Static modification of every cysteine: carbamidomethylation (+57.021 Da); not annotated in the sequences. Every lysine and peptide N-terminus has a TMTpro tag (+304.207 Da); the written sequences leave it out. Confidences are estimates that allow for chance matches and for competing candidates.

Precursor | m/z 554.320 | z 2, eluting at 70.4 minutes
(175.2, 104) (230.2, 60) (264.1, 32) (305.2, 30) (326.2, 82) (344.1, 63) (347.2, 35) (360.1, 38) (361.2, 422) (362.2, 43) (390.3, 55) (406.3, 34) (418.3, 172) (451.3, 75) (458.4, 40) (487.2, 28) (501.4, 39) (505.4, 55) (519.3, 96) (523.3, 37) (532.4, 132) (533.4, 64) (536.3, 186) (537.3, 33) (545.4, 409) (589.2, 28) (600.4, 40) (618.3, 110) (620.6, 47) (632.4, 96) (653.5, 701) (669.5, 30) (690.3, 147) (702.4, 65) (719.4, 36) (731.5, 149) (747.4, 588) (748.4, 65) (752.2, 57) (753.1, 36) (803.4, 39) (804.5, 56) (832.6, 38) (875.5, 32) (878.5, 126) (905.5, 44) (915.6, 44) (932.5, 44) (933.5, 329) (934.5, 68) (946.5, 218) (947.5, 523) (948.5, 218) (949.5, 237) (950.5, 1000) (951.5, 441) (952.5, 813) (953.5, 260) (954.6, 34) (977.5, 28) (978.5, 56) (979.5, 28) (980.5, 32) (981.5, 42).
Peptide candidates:
#1 LSLEGER, very likely
PTMs: only the fixed ones
Theoretical neutral mass: 1106.6256 Da
Explained intensity: 30%
Protein's organism: Homo sapiens
Measured neutral mass: 1106.625 Da
Order not fixed by the main ion series: none
Fragment ions: b4 at 747.4 | y3 at 361.2 | precursor-H2O 2+ at 545.4 | b6 at 933.5 | b1 at 418.3 | y6 at 690.3 | b3 at 618.3 | y1 at 175.2 | b6 isotope at 934.5 | b4 isotope at 748.4 | y3-NH3 at 344.1 | b5 at 804.5 | b2 at 505.4 | a1 at 390.3 | a6 at 905.5 | y3 isotope at 362.2 | b3-H2O at 600.4 | a4 at 719.4 | b2-H2O at 487.2

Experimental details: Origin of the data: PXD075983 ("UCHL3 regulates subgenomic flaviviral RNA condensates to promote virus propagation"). Derived from Homo sapiens. Sample details: strain: HEK293; material: streptavidin pulldown of cell lysate; extract: biotinylated proteins (BASU proximity labelling, streptavidin enrichment); mixed conditions: ZIKV sfRNA-BoxB or control RNA motif, Zika virus or mock infection. The peptides result from digestion with trypsin. Instrument and fragmentation method: Q Exactive HF, CID. Low-resolution MS/MS; allow 0.5 m/z on fragment masses.